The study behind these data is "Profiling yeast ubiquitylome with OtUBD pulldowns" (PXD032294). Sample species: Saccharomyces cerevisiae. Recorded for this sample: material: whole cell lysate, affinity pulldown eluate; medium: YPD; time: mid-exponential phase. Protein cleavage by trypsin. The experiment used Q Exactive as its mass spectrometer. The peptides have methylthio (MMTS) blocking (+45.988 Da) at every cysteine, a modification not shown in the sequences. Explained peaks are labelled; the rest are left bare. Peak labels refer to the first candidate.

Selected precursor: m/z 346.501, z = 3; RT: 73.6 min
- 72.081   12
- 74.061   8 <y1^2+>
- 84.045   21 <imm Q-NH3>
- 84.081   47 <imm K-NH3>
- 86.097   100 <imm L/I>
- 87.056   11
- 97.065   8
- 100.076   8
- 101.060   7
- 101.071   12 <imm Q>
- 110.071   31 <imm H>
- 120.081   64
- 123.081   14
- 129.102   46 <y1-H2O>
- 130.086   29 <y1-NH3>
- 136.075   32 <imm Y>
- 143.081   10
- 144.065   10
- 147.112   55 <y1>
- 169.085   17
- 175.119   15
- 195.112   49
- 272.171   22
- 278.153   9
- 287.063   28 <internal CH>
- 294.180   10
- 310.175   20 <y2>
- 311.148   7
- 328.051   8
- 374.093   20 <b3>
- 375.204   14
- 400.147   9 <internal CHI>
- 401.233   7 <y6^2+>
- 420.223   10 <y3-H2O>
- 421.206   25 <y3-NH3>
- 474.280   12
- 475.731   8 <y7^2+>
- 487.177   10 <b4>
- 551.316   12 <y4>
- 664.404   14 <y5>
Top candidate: SCHILQYK (prob. 0.99)
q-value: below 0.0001 | Source protein: Endoribonuclease YSH1 (YSH1, Q06224) | Location: 23-30 | Organism: Saccharomyces cerevisiae | Neutral mass: 1036.481 Da | Stretches of unproven order: L5-Q6